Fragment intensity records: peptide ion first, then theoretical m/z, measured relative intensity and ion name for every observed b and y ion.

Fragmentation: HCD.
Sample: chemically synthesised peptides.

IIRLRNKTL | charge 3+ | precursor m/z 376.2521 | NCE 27
m/z: 132.10 Int.: 110 <y1>
m/z: 233.15 Int.: 40 <y2>
m/z: 326.73 Int.: 20 <b5^2>
m/z: 361.24 Int.: 140 <y3>
m/z: 383.76 Int.: 40 <b6^2>
m/z: 447.80 Int.: 460 <b7^2>
m/z: 450.79 Int.: 40 <y7^2>
m/z: 498.33 Int.: 100 <b8^2>
m/z: 507.33 Int.: 999 <y8^2>

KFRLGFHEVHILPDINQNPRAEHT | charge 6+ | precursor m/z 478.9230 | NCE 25
m/z: 120.07 Int.: 40 <y1>
m/z: 257.12 Int.: 50 <y2>
m/z: 355.68 Int.: 130 <y6^2>
m/z: 393.87 Int.: 30 <y10^3>
m/z: 412.70 Int.: 110 <y7^2>
m/z: 417.90 Int.: 380 <b10^3>
m/z: 443.76 Int.: 40 <b7^2>
m/z: 455.59 Int.: 310 <b11^3>
m/z: 457.20 Int.: 30 <y4>
m/z: 464.56 Int.: 140 <y12^3>
m/z: 476.73 Int.: 290 <y8^2>
m/z: 493.29 Int.: 300 <b12^3>
m/z: 533.75 Int.: 679 <y9^2>
m/z: 557.81 Int.: 90 <b9^2>
m/z: 563.98 Int.: 669 <b14^3>
m/z: 590.30 Int.: 100 <y10^2>
m/z: 626.34 Int.: 999 <b10^2>
m/z: 647.81 Int.: 70 <y11^2>
m/z: 682.88 Int.: 460 <b11^2>
m/z: 696.34 Int.: 160 <y12^2>
m/z: 710.36 Int.: 100 <y6>
m/z: 739.42 Int.: 430 <b12^2>
m/z: 824.40 Int.: 60 <y7>
m/z: 845.46 Int.: 170 <b14^2>

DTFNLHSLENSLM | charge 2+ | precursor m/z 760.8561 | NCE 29
m/z: 150.06 Int.: 595 <y1>
m/z: 217.08 Int.: 138 <b2>
m/z: 263.14 Int.: 500 <y2>
m/z: 350.17 Int.: 42 <y3>
m/z: 364.15 Int.: 21 <b3>
m/z: 478.19 Int.: 53 <b4>
m/z: 529.25 Int.: 170 <b9^2>
m/z: 586.27 Int.: 266 <b10^2>
m/z: 591.28 Int.: 74 <b5>
m/z: 629.79 Int.: 999 <b11^2>
m/z: 686.33 Int.: 74 <b12^2>
m/z: 728.34 Int.: 213 <b6>
m/z: 815.37 Int.: 138 <b7>
m/z: 928.45 Int.: 191 <b8>
m/z: 1043.52 Int.: 53 <y9>
m/z: 1057.49 Int.: 478 <b9>
m/z: 1157.56 Int.: 53 <y10>
m/z: 1171.54 Int.: 234 <b10>
m/z: 1258.57 Int.: 627 <b11>
m/z: 1371.65 Int.: 74 <b12>

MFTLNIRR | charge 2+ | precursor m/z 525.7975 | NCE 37
m/z: 175.12 Int.: 999 <y1>
m/z: 279.12 Int.: 500 <b2>
m/z: 279.68 Int.: 40 <y4^2>
m/z: 331.22 Int.: 50 <y2>
m/z: 336.22 Int.: 110 <y5^2>
m/z: 380.16 Int.: 280 <b3>
m/z: 386.74 Int.: 320 <y6^2>
m/z: 444.30 Int.: 60 <y3>
m/z: 460.28 Int.: 440 <y7^2>
m/z: 558.35 Int.: 170 <y4>
m/z: 607.29 Int.: 30 <b5>
m/z: 671.43 Int.: 140 <y5>
m/z: 720.37 Int.: 20 <b6>
m/z: 772.48 Int.: 300 <y6>
m/z: 876.48 Int.: 150 <b7>
m/z: 919.55 Int.: 100 <y7>

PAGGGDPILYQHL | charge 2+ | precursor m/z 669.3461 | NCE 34
m/z: 169.10 Int.: 689 <b2>
m/z: 226.12 Int.: 270 <b3>
m/z: 269.16 Int.: 999 <y2>
m/z: 283.14 Int.: 110 <b4>
m/z: 340.16 Int.: 70 <b5>
m/z: 397.22 Int.: 190 <y3>
m/z: 442.26 Int.: 60 <y7^2>
m/z: 455.19 Int.: 769 <b6>
m/z: 552.24 Int.: 40 <b7>
m/z: 560.28 Int.: 330 <y4>
m/z: 603.80 Int.: 20 <b12^2>
m/z: 665.33 Int.: 160 <b8>
m/z: 673.37 Int.: 250 <y5>
m/z: 778.41 Int.: 130 <b9>
m/z: 786.45 Int.: 30 <y6>
m/z: 883.50 Int.: 430 <y7>
m/z: 941.47 Int.: 40 <b10>
m/z: 998.53 Int.: 20 <y8>
m/z: 1055.55 Int.: 20 <y9>
m/z: 1069.53 Int.: 30 <b11>
m/z: 1112.57 Int.: 30 <y10>
m/z: 1169.59 Int.: 150 <y11>
m/z: 1240.63 Int.: 130 <y12>

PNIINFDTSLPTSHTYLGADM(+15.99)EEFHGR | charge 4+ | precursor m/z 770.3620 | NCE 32
m/z: 175.12 Int.: 90 <y1>
m/z: 185.10 Int.: 20 <y3^2>
m/z: 212.10 Int.: 999 <b2>
m/z: 232.14 Int.: 180 <y2>
m/z: 258.64 Int.: 30 <y4^2>
m/z: 323.16 Int.: 20 <y5^2>
m/z: 325.19 Int.: 729 <b3>
m/z: 346.14 Int.: 20 <y8^3>
m/z: 369.20 Int.: 150 <y3>
m/z: 438.27 Int.: 170 <b4>
m/z: 461.20 Int.: 90 <y7^2>
m/z: 516.27 Int.: 220 <y4>
m/z: 518.71 Int.: 60 <y8^2>
m/z: 552.31 Int.: 110 <b5>
m/z: 554.23 Int.: 40 <y9^2>
m/z: 560.25 Int.: 10 <y14^3>
m/z: 582.74 Int.: 90 <y10^2>
m/z: 589.26 Int.: 20 <y15^3>
m/z: 639.28 Int.: 40 <y11^2>
m/z: 645.31 Int.: 170 <y5>
m/z: 655.29 Int.: 230 <y17^3>
m/z: 692.99 Int.: 10 <y18^3>
m/z: 699.38 Int.: 60 <b6>
m/z: 720.81 Int.: 30 <y12^2>
m/z: 722.00 Int.: 10 <y19^3>
m/z: 755.68 Int.: 30 <y20^3>
m/z: 769.39 Int.: 20 <b14^2>
m/z: 771.34 Int.: 70 <y13^2>
m/z: 774.35 Int.: 160 <y6>
m/z: 794.02 Int.: 20 <y21^3>
m/z: 814.41 Int.: 80 <b7>
m/z: 819.91 Int.: 10 <b15^2>
m/z: 839.87 Int.: 70 <y14^2>
m/z: 881.06 Int.: 10 <y23^3>
m/z: 883.38 Int.: 50 <y15^2>
m/z: 901.44 Int.: 10 <b16^2>
m/z: 915.46 Int.: 30 <b8>
m/z: 921.39 Int.: 60 <y7>
m/z: 933.91 Int.: 30 <y16^2>
m/z: 982.43 Int.: 579 <y17^2>
m/z: 986.49 Int.: 30 <b18^2>
m/z: 1002.49 Int.: 50 <b9>
m/z: 1036.42 Int.: 40 <y8>
m/z: 1038.98 Int.: 50 <y18^2>
m/z: 1079.53 Int.: 40 <b20^2>
m/z: 1082.49 Int.: 70 <y19^2>
m/z: 1107.45 Int.: 30 <y9>
m/z: 1115.57 Int.: 30 <b10>
m/z: 1133.02 Int.: 70 <y20^2>
m/z: 1164.47 Int.: 130 <y10>
m/z: 1190.53 Int.: 80 <y21^2>
m/z: 1264.06 Int.: 30 <y22^2>
m/z: 1277.56 Int.: 50 <y11>
m/z: 1321.08 Int.: 40 <y23^2>
m/z: 1377.63 Int.: 20 <y24^2>
m/z: 1440.62 Int.: 40 <y12>
m/z: 1541.67 Int.: 30 <y13>

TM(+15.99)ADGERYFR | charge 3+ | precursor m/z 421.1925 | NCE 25
m/z: 175.12 Int.: 20 <y1>
m/z: 249.09 Int.: 50 <b2>
m/z: 321.18 Int.: 20 <y4^2>
m/z: 414.21 Int.: 270 <y6^2>
m/z: 471.73 Int.: 90 <y7^2>
m/z: 485.25 Int.: 20 <y3>
m/z: 507.24 Int.: 999 <y8^2>
m/z: 580.76 Int.: 260 <y9^2>

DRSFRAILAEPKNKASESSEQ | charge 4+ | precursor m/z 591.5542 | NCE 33
m/z: 147.08 Int.: 889 <y1>
m/z: 272.14 Int.: 20 <b2>
m/z: 276.12 Int.: 30 <y2>
m/z: 331.67 Int.: 40 <b5^2>
m/z: 359.17 Int.: 20 <b3>
m/z: 423.73 Int.: 40 <b7^2>
m/z: 480.27 Int.: 70 <b8^2>
m/z: 500.28 Int.: 60 <b13^3>
m/z: 515.79 Int.: 190 <b9^2>
m/z: 542.97 Int.: 80 <b14^3>
m/z: 544.28 Int.: 40 <y15^3>
m/z: 566.65 Int.: 80 <b15^3>
m/z: 580.31 Int.: 999 <b10^2>
m/z: 595.66 Int.: 110 <b16^3>
m/z: 619.99 Int.: 30 <y17^3>
m/z: 628.84 Int.: 50 <b11^2>
m/z: 638.68 Int.: 250 <b17^3>
m/z: 662.34 Int.: 140 <b5>
m/z: 667.69 Int.: 260 <b18^3>
m/z: 669.02 Int.: 130 <y18^3>
m/z: 692.89 Int.: 180 <b12^2>
m/z: 696.70 Int.: 440 <b19^3>
m/z: 739.71 Int.: 719 <b20^3>
m/z: 749.91 Int.: 130 <b13^2>
m/z: 813.96 Int.: 80 <b14^2>
m/z: 849.48 Int.: 70 <b15^2>
m/z: 929.49 Int.: 50 <y17^2>

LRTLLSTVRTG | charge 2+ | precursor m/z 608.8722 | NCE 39
m/z: 177.09 Int.: 291 <y2>
m/z: 270.19 Int.: 361 <b2>
m/z: 299.21 Int.: 28 <b5^2>
m/z: 333.19 Int.: 125 <y3>
m/z: 371.24 Int.: 97 <b3>
m/z: 432.26 Int.: 125 <y4>
m/z: 484.32 Int.: 153 <b4>
m/z: 520.83 Int.: 361 <b9^2>
m/z: 533.30 Int.: 166 <y5>
m/z: 552.33 Int.: 194 <y10^2>
m/z: 571.36 Int.: 69 <b10^2>
m/z: 597.41 Int.: 278 <b5>
m/z: 620.34 Int.: 749 <y6>
m/z: 684.44 Int.: 194 <b6>
m/z: 733.42 Int.: 721 <y7>
m/z: 785.49 Int.: 472 <b7>
m/z: 846.50 Int.: 416 <y8>
m/z: 884.56 Int.: 166 <b8>
m/z: 947.55 Int.: 999 <y9>

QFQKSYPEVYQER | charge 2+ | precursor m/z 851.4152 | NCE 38
m/z: 175.12 Int.: 280 <y1>
m/z: 276.13 Int.: 190 <b2>
m/z: 304.16 Int.: 30 <y2>
m/z: 404.19 Int.: 100 <b3>
m/z: 432.22 Int.: 30 <y3>
m/z: 460.73 Int.: 20 <y7^2>
m/z: 595.28 Int.: 120 <y4>
m/z: 694.35 Int.: 270 <y5>
m/z: 823.39 Int.: 70 <y6>
m/z: 920.45 Int.: 999 <y7>
m/z: 1083.51 Int.: 390 <y8>
m/z: 1170.54 Int.: 659 <y9>
m/z: 1298.64 Int.: 280 <y10>
m/z: 1426.70 Int.: 90 <y11>

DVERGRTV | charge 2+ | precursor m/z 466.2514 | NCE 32
m/z: 118.09 Int.: 120 <y1>
m/z: 215.10 Int.: 210 <b2>
m/z: 219.13 Int.: 100 <y2>
m/z: 294.68 Int.: 220 <y5^2>
m/z: 357.19 Int.: 250 <b6^2>
m/z: 359.20 Int.: 440 <y6^2>
m/z: 407.71 Int.: 70 <b7^2>
m/z: 408.74 Int.: 999 <y7^2>
m/z: 432.26 Int.: 200 <y4>
m/z: 500.25 Int.: 40 <b4>
m/z: 557.27 Int.: 100 <b5>

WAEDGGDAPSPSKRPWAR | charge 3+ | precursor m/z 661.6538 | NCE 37
m/z: 175.12 Int.: 340 <y1>
m/z: 246.16 Int.: 40 <y2>
m/z: 258.12 Int.: 110 <b2>
m/z: 387.17 Int.: 30 <b3>
m/z: 499.29 Int.: 60 <y8^2>
m/z: 529.29 Int.: 160 <y4>
m/z: 542.80 Int.: 20 <y9^2>
m/z: 591.33 Int.: 300 <y10^2>
m/z: 626.85 Int.: 999 <y11^2>
m/z: 684.36 Int.: 50 <y12^2>
m/z: 712.87 Int.: 40 <y13^2>
m/z: 741.38 Int.: 460 <y14^2>
m/z: 798.90 Int.: 200 <y15^2>
m/z: 863.42 Int.: 180 <y16^2>
m/z: 898.94 Int.: 190 <y17^2>